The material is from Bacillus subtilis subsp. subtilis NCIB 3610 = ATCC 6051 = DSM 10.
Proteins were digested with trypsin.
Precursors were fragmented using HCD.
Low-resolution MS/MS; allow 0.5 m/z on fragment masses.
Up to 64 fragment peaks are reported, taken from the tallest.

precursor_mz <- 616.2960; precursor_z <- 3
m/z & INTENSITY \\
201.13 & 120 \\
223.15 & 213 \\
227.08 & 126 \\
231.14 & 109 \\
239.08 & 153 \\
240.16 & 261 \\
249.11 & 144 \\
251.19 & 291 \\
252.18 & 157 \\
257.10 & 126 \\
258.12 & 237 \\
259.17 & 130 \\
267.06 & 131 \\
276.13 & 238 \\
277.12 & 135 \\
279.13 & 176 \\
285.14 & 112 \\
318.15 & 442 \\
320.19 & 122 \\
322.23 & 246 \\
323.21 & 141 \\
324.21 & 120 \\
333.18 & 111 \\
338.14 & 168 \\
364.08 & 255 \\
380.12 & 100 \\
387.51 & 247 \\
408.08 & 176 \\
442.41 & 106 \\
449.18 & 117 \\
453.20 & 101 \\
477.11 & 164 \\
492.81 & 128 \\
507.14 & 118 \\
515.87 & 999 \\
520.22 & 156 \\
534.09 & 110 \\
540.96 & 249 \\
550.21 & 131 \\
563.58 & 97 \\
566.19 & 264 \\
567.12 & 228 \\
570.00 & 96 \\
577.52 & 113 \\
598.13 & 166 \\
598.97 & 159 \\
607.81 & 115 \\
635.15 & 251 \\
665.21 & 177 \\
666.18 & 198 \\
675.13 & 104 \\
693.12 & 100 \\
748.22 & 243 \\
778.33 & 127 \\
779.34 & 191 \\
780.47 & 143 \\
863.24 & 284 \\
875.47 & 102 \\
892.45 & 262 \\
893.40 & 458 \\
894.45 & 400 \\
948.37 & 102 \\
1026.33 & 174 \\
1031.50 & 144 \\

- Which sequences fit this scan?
  PEHLSEKYDLTEEEK
ID confidence: confident

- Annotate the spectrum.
  y(5)++ at 318.15, y(7) at 863.24, b(3) at 364.08, y(5) at 635.15, y(6) at 748.22, y(2) at 276.13, a(6) at 665.21, y(8) at 1026.33, b(4) at 477.11, b(4)++ at 239.08, b(9)++ at 550.21, b(8)++ at 492.81, b(2) at 227.08, a(4) at 449.18, y(4) at 534.09, y(14)++ at 875.47, b(6) at 693.12

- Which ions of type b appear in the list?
  b2, b3, b4, b6, b8 and b9.

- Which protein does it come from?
  Acireductone dioxygenase (mtnD, O31669), residues 40 to 54.